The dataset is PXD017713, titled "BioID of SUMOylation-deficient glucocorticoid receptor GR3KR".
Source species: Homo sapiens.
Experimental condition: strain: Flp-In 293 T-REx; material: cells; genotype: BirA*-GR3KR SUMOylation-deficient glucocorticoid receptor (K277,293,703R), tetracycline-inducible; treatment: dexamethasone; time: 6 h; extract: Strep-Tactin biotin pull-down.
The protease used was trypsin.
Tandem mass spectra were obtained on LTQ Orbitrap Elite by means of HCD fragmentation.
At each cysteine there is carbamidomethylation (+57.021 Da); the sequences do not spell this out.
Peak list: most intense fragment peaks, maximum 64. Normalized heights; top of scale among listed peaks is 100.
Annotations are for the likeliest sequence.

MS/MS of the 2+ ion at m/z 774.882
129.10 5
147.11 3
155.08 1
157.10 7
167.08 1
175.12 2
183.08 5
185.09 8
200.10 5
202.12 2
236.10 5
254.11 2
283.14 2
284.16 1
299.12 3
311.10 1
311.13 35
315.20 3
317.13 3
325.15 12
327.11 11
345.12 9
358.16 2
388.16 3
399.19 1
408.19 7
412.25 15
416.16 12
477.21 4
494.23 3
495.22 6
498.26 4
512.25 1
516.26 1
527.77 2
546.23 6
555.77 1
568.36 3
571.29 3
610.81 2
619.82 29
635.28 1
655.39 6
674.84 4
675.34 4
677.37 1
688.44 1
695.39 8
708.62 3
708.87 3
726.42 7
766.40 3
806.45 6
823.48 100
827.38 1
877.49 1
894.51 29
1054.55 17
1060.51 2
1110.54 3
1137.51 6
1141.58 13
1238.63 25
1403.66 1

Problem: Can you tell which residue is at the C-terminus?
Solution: Lysine, K.

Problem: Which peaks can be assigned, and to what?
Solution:
y1-H2O 129.10
y1 147.11
a2 155.08
PS-CO internal 157.10
PS-H2O internal 167.08
b2 183.08
PS internal 185.09
AQ internal 200.10
a3 283.14
b3 311.13
y3 315.20
PSC-H2O internal 327.11
PSC internal 345.12
b4 408.19
y4 412.25
PSCA internal 416.16
b5-H2O 477.21
b5 495.22
y10^2 527.77
y5 568.36
y11^2 571.29
y12-H2O^2 610.81
y12^2 619.82
y6 655.39
y13-H2O^2 674.84
y13-H2O^2 13C 675.34
y7 726.42
y8-NH3 806.45
y8 823.48
y9-NH3 877.49
y9 894.51
y10 1054.55
b11 1137.51
y11 1141.58
y12 1238.63

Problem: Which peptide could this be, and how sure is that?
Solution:
1. (-17.03)-QAQPSCAPASRPPAK | almost certain, 99%